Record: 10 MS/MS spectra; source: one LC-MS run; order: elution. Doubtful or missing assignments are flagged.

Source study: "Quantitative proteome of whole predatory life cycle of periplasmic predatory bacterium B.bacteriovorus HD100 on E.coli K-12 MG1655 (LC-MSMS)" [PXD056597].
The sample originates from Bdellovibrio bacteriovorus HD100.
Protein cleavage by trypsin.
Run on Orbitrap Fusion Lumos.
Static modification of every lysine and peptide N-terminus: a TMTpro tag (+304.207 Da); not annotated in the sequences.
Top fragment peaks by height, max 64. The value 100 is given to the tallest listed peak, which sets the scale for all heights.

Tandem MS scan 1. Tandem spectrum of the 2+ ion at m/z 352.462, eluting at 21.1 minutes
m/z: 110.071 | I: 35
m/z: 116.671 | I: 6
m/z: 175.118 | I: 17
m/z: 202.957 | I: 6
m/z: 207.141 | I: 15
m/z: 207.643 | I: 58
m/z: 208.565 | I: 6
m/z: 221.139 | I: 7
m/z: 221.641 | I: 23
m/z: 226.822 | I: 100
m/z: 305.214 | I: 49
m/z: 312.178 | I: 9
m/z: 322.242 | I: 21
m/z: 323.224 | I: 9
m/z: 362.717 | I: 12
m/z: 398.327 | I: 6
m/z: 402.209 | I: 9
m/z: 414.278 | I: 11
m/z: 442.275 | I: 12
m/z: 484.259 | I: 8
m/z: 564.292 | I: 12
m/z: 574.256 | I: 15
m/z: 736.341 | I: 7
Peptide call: no peptide assigned

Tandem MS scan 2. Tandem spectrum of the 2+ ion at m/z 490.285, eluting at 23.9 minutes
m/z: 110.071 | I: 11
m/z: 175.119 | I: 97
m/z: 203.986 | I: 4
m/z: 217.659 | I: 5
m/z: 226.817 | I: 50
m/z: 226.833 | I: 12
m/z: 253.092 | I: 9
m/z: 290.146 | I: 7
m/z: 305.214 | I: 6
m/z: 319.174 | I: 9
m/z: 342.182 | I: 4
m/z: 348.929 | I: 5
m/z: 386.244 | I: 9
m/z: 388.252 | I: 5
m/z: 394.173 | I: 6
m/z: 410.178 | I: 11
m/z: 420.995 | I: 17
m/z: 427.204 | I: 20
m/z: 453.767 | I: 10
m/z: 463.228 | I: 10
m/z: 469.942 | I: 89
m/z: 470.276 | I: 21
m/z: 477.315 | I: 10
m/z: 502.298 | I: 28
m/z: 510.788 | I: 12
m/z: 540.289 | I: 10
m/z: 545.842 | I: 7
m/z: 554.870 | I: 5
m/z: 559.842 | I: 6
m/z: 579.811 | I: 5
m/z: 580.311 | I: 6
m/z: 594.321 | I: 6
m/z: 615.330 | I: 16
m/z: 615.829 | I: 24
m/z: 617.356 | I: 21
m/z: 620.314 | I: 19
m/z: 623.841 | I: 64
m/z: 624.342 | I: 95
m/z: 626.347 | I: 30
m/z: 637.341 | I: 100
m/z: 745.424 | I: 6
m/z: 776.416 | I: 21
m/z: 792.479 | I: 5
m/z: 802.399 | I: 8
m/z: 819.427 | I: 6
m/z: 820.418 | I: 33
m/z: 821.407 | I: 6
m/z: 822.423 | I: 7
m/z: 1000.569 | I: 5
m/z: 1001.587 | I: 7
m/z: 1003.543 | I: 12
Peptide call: none found

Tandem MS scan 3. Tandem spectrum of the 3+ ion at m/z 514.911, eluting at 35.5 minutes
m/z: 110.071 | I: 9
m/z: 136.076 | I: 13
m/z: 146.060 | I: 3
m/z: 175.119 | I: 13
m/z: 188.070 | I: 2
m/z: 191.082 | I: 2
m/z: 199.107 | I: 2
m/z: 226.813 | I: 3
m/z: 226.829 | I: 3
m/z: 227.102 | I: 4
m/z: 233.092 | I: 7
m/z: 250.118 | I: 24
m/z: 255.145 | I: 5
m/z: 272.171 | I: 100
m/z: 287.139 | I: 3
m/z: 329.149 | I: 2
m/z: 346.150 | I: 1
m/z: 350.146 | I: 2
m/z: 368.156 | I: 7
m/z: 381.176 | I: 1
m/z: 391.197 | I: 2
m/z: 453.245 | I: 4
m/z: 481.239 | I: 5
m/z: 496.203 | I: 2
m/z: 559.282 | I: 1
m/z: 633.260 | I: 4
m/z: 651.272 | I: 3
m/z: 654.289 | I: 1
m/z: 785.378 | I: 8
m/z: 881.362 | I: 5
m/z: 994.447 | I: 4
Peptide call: no peptide assigned

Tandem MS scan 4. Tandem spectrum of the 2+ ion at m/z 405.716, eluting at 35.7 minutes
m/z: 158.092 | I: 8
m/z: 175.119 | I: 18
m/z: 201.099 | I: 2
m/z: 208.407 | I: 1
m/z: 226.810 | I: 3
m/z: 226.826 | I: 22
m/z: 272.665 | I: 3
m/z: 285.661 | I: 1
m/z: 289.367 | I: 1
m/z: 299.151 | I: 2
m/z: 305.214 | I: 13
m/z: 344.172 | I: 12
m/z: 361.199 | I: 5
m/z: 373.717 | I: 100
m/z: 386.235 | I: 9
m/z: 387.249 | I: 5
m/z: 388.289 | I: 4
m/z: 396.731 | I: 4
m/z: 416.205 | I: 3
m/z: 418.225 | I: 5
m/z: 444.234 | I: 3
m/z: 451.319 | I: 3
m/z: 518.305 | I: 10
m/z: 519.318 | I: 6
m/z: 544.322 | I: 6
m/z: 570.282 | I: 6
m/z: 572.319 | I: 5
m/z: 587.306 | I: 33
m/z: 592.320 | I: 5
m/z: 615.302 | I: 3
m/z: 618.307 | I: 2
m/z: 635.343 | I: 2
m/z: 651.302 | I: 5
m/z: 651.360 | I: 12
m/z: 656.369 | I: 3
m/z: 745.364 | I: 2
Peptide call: unidentified

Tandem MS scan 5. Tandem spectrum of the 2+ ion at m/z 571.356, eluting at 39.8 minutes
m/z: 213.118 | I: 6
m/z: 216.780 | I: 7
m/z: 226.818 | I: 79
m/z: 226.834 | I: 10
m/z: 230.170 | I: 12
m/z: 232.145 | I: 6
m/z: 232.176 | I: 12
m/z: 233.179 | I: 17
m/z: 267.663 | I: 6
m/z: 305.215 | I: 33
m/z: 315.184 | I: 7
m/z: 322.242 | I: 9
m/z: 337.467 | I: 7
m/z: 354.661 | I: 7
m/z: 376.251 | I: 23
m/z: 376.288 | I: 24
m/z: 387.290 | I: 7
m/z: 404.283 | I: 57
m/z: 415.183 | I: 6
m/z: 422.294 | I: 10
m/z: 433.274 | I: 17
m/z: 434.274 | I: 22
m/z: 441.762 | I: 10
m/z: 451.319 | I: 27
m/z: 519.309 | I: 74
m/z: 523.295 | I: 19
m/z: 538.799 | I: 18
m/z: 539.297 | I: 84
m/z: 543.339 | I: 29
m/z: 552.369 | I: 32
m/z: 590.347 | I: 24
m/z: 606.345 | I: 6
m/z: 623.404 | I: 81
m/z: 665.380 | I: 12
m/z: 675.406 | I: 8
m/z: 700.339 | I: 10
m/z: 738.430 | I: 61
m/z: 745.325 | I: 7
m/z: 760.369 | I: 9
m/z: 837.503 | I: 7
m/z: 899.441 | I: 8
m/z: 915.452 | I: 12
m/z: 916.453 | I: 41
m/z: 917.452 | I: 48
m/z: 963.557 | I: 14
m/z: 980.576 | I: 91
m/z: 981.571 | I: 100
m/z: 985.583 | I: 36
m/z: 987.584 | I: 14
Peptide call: no peptide assigned

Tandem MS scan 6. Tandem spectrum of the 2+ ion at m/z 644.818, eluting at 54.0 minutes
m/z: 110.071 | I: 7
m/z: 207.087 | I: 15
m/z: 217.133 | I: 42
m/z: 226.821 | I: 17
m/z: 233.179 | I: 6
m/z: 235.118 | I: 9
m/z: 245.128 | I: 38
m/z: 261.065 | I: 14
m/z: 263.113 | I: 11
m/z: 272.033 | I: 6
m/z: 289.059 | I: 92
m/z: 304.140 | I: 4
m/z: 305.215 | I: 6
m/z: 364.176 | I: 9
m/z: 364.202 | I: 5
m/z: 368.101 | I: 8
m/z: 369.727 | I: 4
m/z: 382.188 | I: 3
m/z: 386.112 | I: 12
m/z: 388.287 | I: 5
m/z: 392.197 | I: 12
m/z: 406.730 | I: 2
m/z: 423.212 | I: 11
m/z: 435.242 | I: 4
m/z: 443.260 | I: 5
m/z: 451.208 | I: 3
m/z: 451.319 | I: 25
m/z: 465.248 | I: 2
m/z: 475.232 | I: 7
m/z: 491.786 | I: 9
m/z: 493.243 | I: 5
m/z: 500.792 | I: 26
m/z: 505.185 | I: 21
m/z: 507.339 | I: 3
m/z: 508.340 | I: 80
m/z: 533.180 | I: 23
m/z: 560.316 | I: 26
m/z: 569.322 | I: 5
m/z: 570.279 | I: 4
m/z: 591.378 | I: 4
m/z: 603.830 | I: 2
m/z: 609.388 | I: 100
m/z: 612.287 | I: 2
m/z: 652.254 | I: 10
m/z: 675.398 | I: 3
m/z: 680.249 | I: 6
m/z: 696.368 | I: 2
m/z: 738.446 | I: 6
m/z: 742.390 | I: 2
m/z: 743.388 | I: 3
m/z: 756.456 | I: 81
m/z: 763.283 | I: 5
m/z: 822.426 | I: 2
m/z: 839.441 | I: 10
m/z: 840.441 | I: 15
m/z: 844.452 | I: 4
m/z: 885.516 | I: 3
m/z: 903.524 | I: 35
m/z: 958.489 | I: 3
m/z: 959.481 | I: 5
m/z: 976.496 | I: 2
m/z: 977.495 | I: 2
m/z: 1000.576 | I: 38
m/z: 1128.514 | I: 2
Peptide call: no reliable match

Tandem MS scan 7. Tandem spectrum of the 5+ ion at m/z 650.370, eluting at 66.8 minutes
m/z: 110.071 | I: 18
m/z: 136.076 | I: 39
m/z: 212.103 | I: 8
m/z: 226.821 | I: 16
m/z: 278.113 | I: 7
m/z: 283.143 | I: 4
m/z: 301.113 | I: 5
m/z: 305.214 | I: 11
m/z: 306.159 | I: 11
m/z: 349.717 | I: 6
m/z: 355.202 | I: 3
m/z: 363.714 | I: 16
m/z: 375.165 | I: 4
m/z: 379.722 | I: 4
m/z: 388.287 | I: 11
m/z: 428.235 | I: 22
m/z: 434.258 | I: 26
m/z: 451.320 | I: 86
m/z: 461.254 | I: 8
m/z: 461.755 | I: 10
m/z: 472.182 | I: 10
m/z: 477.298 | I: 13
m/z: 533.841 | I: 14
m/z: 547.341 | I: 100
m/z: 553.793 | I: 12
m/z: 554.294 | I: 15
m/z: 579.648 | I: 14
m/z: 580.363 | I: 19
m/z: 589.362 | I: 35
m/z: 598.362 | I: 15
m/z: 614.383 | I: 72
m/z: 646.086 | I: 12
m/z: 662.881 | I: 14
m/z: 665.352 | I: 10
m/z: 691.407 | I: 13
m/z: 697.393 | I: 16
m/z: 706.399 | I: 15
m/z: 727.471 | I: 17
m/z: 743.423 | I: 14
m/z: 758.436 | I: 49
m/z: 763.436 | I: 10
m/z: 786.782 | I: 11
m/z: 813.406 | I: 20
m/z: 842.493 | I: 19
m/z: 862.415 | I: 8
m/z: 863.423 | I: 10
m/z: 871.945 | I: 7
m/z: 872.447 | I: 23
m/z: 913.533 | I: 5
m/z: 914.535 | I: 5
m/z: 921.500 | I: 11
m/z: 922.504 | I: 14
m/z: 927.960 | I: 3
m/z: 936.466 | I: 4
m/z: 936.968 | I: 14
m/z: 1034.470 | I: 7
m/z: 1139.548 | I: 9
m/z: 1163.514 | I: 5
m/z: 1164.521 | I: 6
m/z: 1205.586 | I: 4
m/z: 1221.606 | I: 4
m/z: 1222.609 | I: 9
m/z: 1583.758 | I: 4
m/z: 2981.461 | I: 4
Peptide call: SKELEESIDKQSAFYEK
Confidence: very high
Bonds covered: 10 of 16
Species: Bdellovibrio bacteriovorus
Assigned peaks: imm Y = 136.076; intact tag = 305.214; y1 = 451.320; b3(2+) = 477.298; b4(2+) = 533.841; y2 = 580.363; b5-18(2+) = 589.362; b5(2+) = 598.362; b6(2+) = 662.881; b10(3+) = 691.407; b7-18(2+) = 697.393; b7(2+) = 706.399; y3 = 743.423; b13(3+) = 786.782
Likely also present: EIPNYNADLYK, 3+, precursor 650.03. Ions: b2 = 547.341; y2 = 614.383; y3 = 727.471; b4 = 758.436; y4 = 842.493; y5 = 913.533; b5 = 921.500; b8 = 1221.606

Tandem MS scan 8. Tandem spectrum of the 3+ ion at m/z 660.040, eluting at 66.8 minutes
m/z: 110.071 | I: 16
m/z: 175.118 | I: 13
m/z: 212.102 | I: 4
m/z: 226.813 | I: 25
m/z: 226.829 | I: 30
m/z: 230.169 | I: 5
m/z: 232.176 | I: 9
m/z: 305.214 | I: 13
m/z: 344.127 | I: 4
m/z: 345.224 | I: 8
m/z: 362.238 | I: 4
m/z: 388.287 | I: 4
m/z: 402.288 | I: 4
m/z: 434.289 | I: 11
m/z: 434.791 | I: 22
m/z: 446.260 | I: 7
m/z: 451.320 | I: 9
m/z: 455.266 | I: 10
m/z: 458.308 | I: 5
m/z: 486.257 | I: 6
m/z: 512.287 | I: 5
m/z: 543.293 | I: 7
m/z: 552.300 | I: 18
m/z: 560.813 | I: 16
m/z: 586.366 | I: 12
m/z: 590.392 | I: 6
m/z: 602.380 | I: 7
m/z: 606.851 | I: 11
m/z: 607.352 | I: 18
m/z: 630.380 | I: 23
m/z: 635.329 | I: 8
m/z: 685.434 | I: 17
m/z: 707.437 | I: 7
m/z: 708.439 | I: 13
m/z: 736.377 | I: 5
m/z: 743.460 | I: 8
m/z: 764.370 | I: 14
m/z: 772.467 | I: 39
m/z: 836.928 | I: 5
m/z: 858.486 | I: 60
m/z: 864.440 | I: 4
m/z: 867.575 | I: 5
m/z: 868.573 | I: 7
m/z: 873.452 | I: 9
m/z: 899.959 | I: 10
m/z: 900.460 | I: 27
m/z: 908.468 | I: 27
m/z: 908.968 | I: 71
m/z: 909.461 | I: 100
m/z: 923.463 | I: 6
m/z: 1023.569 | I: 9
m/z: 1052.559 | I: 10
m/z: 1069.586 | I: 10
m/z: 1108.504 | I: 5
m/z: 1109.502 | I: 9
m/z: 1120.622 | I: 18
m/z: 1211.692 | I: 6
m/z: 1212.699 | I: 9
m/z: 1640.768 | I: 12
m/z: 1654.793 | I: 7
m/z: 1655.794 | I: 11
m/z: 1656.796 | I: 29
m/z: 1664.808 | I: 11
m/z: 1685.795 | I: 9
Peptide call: unidentified

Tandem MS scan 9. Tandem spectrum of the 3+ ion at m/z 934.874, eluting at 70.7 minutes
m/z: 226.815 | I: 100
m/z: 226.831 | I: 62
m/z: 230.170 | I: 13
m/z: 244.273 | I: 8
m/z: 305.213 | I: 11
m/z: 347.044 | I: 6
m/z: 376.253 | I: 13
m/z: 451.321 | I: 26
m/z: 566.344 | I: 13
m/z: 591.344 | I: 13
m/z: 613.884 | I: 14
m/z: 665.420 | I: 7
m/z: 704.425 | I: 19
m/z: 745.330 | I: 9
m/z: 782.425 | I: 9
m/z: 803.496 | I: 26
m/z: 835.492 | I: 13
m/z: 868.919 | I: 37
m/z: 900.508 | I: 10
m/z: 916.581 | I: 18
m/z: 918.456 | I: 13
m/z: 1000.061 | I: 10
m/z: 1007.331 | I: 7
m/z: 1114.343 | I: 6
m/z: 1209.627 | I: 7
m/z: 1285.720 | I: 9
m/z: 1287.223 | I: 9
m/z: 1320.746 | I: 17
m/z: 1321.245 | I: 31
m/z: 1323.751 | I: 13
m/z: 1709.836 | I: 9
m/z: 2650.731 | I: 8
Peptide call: not identified

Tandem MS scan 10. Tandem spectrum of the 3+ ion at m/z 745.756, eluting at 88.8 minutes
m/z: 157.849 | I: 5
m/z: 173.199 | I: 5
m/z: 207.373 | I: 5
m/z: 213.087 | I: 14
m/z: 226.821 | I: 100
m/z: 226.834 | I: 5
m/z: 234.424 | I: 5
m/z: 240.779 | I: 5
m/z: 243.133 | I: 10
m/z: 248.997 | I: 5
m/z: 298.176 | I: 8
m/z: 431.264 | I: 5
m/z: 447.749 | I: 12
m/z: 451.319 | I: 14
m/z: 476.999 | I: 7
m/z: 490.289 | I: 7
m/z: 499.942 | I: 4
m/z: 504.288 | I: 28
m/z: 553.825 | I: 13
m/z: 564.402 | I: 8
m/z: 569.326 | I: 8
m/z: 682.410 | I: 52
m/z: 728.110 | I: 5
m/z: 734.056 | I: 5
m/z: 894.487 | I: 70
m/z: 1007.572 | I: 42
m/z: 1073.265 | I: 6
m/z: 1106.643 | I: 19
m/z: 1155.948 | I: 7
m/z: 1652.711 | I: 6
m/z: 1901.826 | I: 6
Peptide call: no peptide assigned